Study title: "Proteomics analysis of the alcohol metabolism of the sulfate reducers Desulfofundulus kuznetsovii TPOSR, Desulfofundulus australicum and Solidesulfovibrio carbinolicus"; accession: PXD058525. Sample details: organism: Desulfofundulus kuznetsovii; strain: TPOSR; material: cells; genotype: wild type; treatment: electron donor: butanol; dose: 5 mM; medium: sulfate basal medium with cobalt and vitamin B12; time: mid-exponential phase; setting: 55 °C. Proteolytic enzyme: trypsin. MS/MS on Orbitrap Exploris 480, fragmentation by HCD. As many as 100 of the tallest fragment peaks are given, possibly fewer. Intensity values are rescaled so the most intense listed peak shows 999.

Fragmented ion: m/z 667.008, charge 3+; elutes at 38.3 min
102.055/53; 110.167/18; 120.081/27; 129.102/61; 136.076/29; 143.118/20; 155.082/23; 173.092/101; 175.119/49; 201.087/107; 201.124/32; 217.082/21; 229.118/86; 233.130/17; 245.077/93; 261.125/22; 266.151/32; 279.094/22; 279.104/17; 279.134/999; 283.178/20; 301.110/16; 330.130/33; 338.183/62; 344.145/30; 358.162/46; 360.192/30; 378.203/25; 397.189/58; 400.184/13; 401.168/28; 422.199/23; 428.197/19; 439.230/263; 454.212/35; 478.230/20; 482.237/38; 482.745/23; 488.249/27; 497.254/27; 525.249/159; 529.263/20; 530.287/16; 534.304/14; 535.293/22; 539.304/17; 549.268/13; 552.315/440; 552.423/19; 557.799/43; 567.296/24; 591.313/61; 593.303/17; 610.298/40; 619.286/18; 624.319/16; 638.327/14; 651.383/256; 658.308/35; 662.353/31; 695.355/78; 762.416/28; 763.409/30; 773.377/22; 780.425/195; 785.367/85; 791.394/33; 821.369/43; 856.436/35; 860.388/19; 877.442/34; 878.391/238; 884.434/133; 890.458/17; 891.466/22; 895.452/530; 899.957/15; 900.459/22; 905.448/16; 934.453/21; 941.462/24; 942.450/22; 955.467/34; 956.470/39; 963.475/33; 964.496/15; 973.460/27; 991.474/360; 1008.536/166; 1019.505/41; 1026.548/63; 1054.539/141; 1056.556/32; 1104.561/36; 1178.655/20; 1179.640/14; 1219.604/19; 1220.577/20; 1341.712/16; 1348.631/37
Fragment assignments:
immonium E 102.06
immonium Y 136.08
a2 173.09
y1 175.12
b2 201.09
ID-CO internal 201.12
DE-CO internal 217.08
ID internal 229.12
DE internal 245.08
b3 330.13
y2 338.18
DEV internal 344.15
IDE internal 358.16
LTY-H2O internal 360.19
LTY internal 378.20
b4 401.17
y3-NH3 422.20
y3 439.23
KEYG internal 478.23
b5 529.26
y4-H2O 534.30
y4-NH3 535.29
y4 552.32
b11(2+) 610.30
y5 651.38
b6 658.31
y11-H2O(2+) 662.35
y6-H2O 762.42
y6 780.43
b7 821.37
b8-H2O 860.39
y7-H2O 877.44
b8 878.39
y7 895.45
y15(2+) 899.96
y15(2+)+i 900.46
a9 963.48
y16(2+) 964.50
b9-H2O 973.46
b9 991.47
y8 1008.54
b10 1104.56
y10 1178.66
y11 1341.71
b12 1348.63
Likeliest peptide: AEEAKEYGIIDEVLTYR
ID confidence: confident, 99%
Molecular formula: C89H139N21O31 | Bond coverage: 16 of 16 | Protein match: ATP-dependent Clp protease proteolytic subunit (clpP, A0A1M6IYQ1) | Observed mass: 1998.002 Da | Cleavage: one end was not made by the enzyme